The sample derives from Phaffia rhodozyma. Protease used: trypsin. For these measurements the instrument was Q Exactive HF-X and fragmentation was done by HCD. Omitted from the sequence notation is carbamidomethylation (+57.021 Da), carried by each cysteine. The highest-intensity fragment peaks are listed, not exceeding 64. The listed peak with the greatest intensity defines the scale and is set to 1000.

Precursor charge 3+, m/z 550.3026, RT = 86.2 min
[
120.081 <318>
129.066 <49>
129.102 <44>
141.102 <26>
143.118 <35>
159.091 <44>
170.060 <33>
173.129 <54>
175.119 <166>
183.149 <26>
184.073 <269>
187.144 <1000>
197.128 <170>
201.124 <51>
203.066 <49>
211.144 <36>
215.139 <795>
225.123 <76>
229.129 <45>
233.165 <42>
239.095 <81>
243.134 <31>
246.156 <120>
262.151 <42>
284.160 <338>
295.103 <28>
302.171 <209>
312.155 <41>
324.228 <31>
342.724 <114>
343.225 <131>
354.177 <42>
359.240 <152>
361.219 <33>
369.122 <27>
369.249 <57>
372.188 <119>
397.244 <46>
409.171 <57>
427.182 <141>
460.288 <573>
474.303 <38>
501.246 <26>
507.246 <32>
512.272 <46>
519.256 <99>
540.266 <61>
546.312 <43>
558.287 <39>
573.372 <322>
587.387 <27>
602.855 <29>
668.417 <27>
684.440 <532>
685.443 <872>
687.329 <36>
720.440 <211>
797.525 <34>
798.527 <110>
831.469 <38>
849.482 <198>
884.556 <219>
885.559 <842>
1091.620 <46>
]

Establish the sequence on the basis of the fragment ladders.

The neutral mass of the precursor (m/z 550.3026, 3+) is 1647.886 Da.

y series from the C-terminal end, starting value H2O + H+ (19.018):
y1 175.119: +156.101 = R
y2 246.156: +71.037 = A
y3 359.240: +113.084 = L/I
y4 460.288: +101.048 = T
y5 573.372: +113.084 = L/I
y6 720.440: +147.068 = F
y7 849.482: +129.042 = E
y ion 1091.620: +242.138 = perhaps E + L/I, or K + N (order unknown)
Step from the final y ion to the whole peptide (MH+): 557.27 = residues left unassigned

Together the steps give [557.27][242.138]EFLTLAR, with each open stretch written as its mass. Each L may be isoleucine.

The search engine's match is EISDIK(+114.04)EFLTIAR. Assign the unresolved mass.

EISDI weighs 557.270, for the gap of 557.27.
K(+114.04) weighs 242.138, for the gap of 242.138.
Its calculated mass is 1647.883 Da, and the precursor gives 1647.886.

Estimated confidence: very strong, 99%
Marked peaks: 120.081 [immonium F], 175.119 [y1], 215.139 [a2], 225.123 [b2-18], 229.129 [y2-17], 243.134 [b2], 246.156 [y2], 302.171 [a3], 312.155 [b3-18], 359.240 [y3], 427.182 [b4-18], 460.288 [y4], 501.246 [internal K(+114.04)EF-18], 519.256 [internal K(+114.04)EF], 540.266 [b5-18], 546.312 [y8^2], 558.287 [internal SDIK(+114.04)], 573.372 [y5], 602.855 [y9^2], 720.440 [y6], 831.469 [y7-18], 849.482 [y7], 1091.620 [y8]